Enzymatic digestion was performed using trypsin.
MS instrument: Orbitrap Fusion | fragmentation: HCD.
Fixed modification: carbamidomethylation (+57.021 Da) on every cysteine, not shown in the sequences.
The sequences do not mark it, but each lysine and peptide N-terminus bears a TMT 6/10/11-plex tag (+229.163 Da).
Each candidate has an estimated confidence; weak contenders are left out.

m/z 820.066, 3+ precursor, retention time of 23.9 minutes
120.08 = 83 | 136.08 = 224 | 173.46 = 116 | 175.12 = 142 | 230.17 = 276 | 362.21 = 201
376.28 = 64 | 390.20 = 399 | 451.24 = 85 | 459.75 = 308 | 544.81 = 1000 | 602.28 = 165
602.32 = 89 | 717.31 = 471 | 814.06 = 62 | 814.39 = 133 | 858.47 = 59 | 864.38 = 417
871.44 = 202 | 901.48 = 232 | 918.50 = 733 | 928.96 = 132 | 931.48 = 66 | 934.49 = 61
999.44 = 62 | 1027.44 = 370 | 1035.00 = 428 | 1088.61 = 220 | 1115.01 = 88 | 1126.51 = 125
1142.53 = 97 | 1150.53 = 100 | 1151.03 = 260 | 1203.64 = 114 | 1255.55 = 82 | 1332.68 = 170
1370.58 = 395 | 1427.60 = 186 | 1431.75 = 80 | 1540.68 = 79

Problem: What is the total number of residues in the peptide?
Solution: 16 amino acid residues.

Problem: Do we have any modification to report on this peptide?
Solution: Nope.

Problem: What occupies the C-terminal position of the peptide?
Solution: Arginine [R].

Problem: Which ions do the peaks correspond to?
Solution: 175.12 y1 +R | 918.50 y5 | 459.75 y5^2 | 1088.61 y7 +GI | 544.81 y7^2 | 1203.64 y8 +D | 602.32 y8^2 | 1332.68 y9 +E | 1431.75 y10 +V | 871.44 y12^2 +FY | 928.96 y13^2 +D | 1035.00 y15^2 +PD | 390.20 b1 +C | 602.28 b3 +PD | 717.31 b4 +D | 864.38 b5 +F | 1027.44 b6 +Y | 1126.51 b7 +V | 1255.55 b8 +E | 1370.58 b9 +D | 1427.60 b10 +G | 1540.68 b11 +I | 1142.53 b15^2 | 901.48 y5-NH3 | 451.24 y5-NH3^2 | 362.21 a1 | 999.44 a6 | 814.06 precursor-H2O^3 | 814.39 precursor-NH3^3 | 120.08 immonium F | 136.08 immonium Y | 230.17 cleaved tag

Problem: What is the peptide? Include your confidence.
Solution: CPDDFYVEDGIPCKER
Chance of being right: 0.99

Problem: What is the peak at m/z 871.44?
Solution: That's y12^2 at m/z 871.44, in other words the last 12 residues (FYVEDGIPCKER), charge 2+.

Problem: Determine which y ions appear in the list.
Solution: y1, y5, y7, y8, y9, y10, y12, y13 and y15.